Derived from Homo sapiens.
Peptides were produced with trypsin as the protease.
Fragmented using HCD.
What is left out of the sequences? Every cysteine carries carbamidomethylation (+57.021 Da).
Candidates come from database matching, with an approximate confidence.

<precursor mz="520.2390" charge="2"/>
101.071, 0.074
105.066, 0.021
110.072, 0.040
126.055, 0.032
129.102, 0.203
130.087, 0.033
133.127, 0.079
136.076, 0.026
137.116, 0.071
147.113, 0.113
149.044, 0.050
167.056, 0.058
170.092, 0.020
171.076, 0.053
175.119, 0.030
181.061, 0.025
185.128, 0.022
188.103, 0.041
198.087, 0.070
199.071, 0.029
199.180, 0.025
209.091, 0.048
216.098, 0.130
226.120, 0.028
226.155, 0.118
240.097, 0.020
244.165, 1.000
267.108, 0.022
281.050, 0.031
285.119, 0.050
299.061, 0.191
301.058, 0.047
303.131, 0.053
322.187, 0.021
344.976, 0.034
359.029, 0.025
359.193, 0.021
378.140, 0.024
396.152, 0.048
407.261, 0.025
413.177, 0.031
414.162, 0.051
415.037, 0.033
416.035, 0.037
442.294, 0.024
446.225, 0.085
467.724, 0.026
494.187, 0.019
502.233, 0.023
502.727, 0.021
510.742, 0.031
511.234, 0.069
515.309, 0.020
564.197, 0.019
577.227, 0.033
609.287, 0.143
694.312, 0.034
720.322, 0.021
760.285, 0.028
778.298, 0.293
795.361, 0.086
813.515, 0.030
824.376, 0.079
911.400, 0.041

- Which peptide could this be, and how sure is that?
  QSSQYSDPK - secure

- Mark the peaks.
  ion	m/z
a1	101.071
y1-H2O	129.102
y1-NH3	130.087
imm Y	136.076
y1	147.113
a2	188.103
b2-H2O	198.087
b2-NH3	199.071
b2	216.098
y2-H2O	226.155
y2	244.165
b3-H2O	285.119
b3	303.131
y3	359.193
b4-H2O	413.177
b4-NH3	414.162
y4	446.225
internal QYSD	494.187
prec-H2O++	511.234
b5-NH3	577.227
y5	609.287
y6-NH3	720.322
b7-H2O	778.298
y7	824.376

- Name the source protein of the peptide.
  Katanin p60 ATPase-containing subunit A1 (KATNA1, O75449), residues 116 to 124.

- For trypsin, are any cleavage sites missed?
  Missed sites: 0.

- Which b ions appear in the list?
  b2 and b3.